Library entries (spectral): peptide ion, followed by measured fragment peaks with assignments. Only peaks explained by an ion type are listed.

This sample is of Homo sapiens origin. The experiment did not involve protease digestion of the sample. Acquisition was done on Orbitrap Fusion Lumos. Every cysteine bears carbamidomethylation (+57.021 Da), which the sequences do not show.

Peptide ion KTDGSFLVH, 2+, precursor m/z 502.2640
101.107, int 3.2 [a1]
110.071, int 8.1 [immonium H]
120.080, int 2.6 [immonium F]
156.076, int 54.1 [y1]
230.149, int 2.9 [b2]
255.145, int 11.0 [y2]
345.175, int 2.4 [b3]
368.229, int 3.3 [y3]
405.213, int 1.9 [GSFL internal]
493.257, int 5.5 [precursor-H2O 2+]
493.750, int 10.8 [precursor-NH3 2+]
515.299, int 2.6 [y4]
636.298, int 3.9 [b6]
659.350, int 7.3 [y6]
721.385, int 4.9 [a7]
731.368, int 3.9 [b7-H2O]
749.378, int 9.9 [b7]
774.377, int 13.0 [y7]
820.457, int 4.9 [a8]
848.449, int 23.2 [b8]
857.416, int 4.1 [y8-H2O]
875.424, int 35.6 [y8]
1003.518, int 100.0 [precursor]
Probability: 99%